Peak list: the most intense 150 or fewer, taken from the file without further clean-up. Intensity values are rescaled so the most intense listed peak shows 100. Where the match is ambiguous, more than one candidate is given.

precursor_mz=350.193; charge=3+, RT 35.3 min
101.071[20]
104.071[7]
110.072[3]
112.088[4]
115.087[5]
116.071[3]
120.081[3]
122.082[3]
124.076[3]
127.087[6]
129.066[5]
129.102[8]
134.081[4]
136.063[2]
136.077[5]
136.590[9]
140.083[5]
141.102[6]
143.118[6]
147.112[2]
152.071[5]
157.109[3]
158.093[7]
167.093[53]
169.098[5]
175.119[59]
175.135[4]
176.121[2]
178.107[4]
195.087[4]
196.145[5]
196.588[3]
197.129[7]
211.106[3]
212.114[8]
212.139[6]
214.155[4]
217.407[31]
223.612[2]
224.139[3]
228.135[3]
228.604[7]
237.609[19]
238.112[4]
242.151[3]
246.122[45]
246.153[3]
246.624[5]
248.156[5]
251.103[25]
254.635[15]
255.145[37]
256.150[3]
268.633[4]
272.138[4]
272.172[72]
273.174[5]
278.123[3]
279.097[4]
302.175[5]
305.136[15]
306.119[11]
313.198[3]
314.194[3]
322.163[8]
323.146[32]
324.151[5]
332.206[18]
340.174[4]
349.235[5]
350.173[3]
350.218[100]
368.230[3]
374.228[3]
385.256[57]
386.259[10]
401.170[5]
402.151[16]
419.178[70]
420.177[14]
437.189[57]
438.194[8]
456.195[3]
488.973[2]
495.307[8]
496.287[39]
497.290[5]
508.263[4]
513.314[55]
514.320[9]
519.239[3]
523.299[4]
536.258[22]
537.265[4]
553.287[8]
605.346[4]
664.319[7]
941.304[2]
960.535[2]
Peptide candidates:
#1 [+57.0215]-HQNVQLPR	favoured, 70%
#2 H[+57.0215]QNVQLPR	outside chance, 15%
These differ only in where the modification sits.
From protein: Polypyrimidine tract-binding protein 1 (PTBP1, P26599)
Organism: Homo sapiens
Precursor neutral mass: 1047.557 Da
Identified fragments for the leading candidate:
175.119  y1
272.172  y2
136.590  y2²⁺
385.256  y3
513.314  y4
195.087  b1
323.146  b2
437.189  b3
536.258  b4
268.633  b4²⁺
664.319  b5
157.109  y1-H2O
158.093  y1-NH3
255.145  y2-NH3
368.230  y3-NH3
495.307  y4-H2O
496.287  y4-NH3
305.136  b2-H2O
306.119  b2-NH3
419.178  b3-H2O
167.093  a1
508.263  a4
214.155  internal QL-CO
228.135  internal VQ
242.151  internal QL
101.071  Q immonium
110.072  H immonium
112.088  R-NH3 immonium
176.121  y1+i
256.150  y2-NH3+i
273.174  y2+i
324.151  b2+i
386.259  y3+i
438.194  b3+i
497.290  y4-NH3+i
514.320  y4+i
537.265  b4+i

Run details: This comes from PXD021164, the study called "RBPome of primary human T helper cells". The sample was prepared from Homo sapiens. Conditions of this sample: material: CD4+ T helper cells (TH0 culture); treatment: UV crosslinking; extract: oligo-dT RNA interactome capture eluate, RNase treated. Peptides were produced with trypsin as the protease. Fragmentation was carried out by HCD, with Q Exactive HF as the instrument.